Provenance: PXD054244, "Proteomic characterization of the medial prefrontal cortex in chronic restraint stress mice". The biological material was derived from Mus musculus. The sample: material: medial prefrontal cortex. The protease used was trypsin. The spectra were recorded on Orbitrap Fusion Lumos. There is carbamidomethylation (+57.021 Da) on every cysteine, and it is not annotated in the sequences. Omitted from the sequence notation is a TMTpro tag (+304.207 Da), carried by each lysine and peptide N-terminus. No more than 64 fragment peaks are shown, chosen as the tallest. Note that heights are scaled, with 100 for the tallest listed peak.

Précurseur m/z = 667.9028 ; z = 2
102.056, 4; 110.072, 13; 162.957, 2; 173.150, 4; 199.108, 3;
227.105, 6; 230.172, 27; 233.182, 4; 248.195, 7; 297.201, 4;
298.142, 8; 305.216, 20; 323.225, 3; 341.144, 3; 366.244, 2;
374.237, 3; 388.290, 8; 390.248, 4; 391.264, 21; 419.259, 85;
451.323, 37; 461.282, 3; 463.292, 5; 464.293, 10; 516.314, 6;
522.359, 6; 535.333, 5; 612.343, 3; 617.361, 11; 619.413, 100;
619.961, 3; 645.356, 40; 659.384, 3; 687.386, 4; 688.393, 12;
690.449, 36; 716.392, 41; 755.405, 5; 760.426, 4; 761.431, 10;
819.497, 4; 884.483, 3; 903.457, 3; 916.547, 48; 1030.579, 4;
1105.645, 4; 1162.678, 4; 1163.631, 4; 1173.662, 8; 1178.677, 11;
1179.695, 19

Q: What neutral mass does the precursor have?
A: 1333.791 Da = 2 × (m/z − 1.00728).

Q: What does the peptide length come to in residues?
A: Residues: 7.

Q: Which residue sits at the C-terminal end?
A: The residue is lysine (K).

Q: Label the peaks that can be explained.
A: y1 451.323; y2 522.359; y3 619.413; y4 690.449; y5 819.497; y6 916.547; b1 419.259; b2 516.314; b3 645.356; b4 716.392; b6 884.483; a1 391.264; a3 617.361; precursor-NH3²⁺ 659.384; PE-CO internal 199.108; PE internal 227.105; PEA internal 298.142; imm. E 102.056; tag ion 305.216

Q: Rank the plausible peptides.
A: NPEAPAK
Reliability: 99%

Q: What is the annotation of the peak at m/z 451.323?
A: Peak at m/z 451.323, assigned y1: the last residue (K), charge 1+.